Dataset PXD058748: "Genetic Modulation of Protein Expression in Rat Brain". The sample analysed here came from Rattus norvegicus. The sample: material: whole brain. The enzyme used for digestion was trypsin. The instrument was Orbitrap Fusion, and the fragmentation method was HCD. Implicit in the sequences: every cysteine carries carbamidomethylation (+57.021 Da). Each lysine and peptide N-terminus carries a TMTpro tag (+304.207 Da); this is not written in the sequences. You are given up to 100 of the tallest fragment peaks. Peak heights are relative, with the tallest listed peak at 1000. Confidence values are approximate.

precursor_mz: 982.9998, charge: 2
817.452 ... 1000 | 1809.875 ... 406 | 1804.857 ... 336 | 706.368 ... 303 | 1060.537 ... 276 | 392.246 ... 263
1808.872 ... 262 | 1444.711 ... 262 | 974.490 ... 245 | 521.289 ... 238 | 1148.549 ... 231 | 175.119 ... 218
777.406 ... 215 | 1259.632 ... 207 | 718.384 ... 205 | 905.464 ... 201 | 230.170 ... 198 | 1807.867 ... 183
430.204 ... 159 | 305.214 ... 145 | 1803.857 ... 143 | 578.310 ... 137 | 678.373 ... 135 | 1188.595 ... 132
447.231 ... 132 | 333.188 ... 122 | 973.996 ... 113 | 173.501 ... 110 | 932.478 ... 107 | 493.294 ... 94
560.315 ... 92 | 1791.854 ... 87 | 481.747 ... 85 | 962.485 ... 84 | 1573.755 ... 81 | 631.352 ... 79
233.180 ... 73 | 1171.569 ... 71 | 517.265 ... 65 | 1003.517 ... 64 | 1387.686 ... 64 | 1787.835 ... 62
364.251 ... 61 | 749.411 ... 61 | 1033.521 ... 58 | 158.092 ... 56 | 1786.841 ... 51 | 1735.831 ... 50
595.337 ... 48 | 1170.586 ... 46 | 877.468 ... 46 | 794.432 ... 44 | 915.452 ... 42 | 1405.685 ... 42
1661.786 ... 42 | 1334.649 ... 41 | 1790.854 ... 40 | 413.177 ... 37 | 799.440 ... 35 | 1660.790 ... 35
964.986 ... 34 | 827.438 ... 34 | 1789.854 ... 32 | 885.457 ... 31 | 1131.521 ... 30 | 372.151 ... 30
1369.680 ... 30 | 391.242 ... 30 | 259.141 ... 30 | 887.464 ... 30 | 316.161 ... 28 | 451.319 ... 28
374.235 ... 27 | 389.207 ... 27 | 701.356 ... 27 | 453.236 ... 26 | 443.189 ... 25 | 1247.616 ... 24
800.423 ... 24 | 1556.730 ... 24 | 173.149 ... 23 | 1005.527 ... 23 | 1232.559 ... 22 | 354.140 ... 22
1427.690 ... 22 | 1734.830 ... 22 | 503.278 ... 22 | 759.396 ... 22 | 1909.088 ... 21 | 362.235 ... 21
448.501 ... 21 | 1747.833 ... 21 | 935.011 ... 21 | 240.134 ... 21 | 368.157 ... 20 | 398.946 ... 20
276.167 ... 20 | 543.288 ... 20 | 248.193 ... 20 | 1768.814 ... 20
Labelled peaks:
175.12 → y1 +R
276.17 → y2 +T
333.19 → y3 +G
447.23 → y4 +N
560.32 → y5 +I
631.35 → y6 +A
718.38 → y7 +S
817.45 → y8 +V
932.48 → y9 +D
1003.52 → y10 +A
1060.54 → y11 +G
1188.60 → y12 +Q
1259.63 → y13 +A
1387.69 → y14 +Q
1444.71 → y15 +G
1573.76 → y16 +E
392.25 → b1 +S
521.29 → b2 +E
578.31 → b3 +G
706.37 → b4 +Q
777.41 → b5 +A
905.46 → b6 +Q
962.49 → b7 +G
1033.52 → b8 +A
1148.55 → b9 +D
1247.62 → b10 +V
1334.65 → b11 +S
1405.69 → b12 +A
158.09 → y1-NH3
259.14 → y2-NH3
316.16 → y3-NH3
430.20 → y4-NH3
543.29 → y5-NH3
701.36 → y7-NH3
799.44 → y8-H2O
800.42 → y8-NH3
915.45 → y9-NH3
1170.59 → y12-H2O
1171.57 → y12-NH3
1369.68 → y14-H2O
1427.69 → y15-NH3
1556.73 → y16-NH3
503.28 → b2-H2O
759.40 → b5-H2O
1131.52 → b9-NH3
364.25 → a1
493.29 → a2
678.37 → a4
749.41 → a5
877.47 → a6
1005.53 → a8
974.00 → precursor-H2O(2+)
974.49 → precursor-NH3(2+)
372.15 → internal-QGAD
305.21 → cleaved tag
Possible identities: {"SEGQAQGADVSAINGTR": 0.99}
Calculated monoisotopic mass: 1963.9884 Da; Error: -1.7 ppm; Explained intensity: 69%; Bonds covered: 16 of 16; Residues whose order the peaks leave open: none